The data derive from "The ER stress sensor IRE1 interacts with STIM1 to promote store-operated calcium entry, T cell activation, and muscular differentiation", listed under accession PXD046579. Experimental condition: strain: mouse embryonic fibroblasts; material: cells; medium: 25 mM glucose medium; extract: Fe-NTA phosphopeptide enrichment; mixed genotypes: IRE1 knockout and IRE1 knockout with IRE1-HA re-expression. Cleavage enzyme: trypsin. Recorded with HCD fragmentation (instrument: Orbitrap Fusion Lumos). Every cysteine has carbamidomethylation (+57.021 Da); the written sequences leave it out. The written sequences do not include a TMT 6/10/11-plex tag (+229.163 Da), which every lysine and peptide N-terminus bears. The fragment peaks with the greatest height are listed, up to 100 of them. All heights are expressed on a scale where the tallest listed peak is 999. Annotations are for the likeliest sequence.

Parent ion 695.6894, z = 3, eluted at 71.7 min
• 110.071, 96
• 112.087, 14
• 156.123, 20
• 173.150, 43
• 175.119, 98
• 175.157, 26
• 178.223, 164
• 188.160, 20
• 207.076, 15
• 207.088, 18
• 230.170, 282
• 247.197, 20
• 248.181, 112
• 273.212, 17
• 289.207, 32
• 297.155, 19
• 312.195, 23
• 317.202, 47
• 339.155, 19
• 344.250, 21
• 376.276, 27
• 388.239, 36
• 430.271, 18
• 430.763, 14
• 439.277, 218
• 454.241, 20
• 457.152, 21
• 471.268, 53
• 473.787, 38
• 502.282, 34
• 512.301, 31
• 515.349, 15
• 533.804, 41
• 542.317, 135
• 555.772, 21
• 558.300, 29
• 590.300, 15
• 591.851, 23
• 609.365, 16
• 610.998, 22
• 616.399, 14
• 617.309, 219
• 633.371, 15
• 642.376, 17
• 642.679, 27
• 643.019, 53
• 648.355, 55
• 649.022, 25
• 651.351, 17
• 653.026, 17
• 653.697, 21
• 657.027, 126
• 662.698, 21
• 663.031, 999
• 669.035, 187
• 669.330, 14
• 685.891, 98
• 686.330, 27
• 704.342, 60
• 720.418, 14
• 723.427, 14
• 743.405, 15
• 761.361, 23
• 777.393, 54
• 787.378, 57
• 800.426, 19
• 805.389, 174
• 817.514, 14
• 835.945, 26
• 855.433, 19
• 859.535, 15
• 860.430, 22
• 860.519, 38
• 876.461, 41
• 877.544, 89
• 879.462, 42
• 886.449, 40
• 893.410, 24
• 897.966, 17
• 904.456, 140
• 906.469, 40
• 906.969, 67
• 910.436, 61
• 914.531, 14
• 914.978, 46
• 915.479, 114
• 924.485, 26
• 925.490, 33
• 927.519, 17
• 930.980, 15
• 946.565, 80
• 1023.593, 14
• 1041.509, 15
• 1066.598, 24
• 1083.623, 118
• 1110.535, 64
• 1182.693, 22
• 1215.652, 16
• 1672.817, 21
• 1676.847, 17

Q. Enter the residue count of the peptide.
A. 14 residues long.

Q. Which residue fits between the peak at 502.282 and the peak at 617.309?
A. Observed difference: 115.027. Matching residue: aspartate (D). Residue mass: 115.027.

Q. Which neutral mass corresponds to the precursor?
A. (m/z − 1.00728) × 3 = 2084.046 Da.

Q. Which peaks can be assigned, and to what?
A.
175.119 y1 +R
877.544 y5
439.277 y5 2+
317.202 b1 +S
388.239 b2 +A
502.282 b3 +N
617.309 b4 +D
704.342 b5 +S
805.389 b6 +T
904.456 b7 +V
1041.509 b8 +H
515.349 y2-NH3
616.399 y3-NH3
859.535 y5-H2O
860.519 y5-NH3
430.271 y5-H2O 2+
430.763 y5-NH3 2+
946.565 y6-H3PO4
473.787 y6-H3PO4 2+
1083.623 y7-H3PO4
542.317 y7-H3PO4 2+
1182.693 y8-H3PO4
591.851 y8-H3PO4 2+
642.376 y9-H3PO4 2+
685.891 y10-H3PO4 2+
743.405 y11-H3PO4 2+
800.426 y12-H3PO4 2+
835.945 y13-H3PO4 2+
686.330 b5-H2O
787.378 b6-H2O
886.449 b7-H2O
1110.535 b9-H3PO4
555.772 b9-H3PO4 2+
289.207 a1
777.393 a6
876.461 a7
663.031 precursor-H3PO4 3+
110.071 imm(H)
112.087 imm(R-NH3)
230.170 intact tag

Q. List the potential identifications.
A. SANDSTVHS[+79.9663]PFTKR, probability 99%

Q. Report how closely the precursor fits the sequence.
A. Theoretical m/z 695.6892; mass error +0.3 ppm.

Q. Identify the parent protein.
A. Ubiquitin-associated protein 2-like (Ubap2l, Q80X50), residues 428 to 441; the same sequence is also encoded elsewhere (other genes: 1).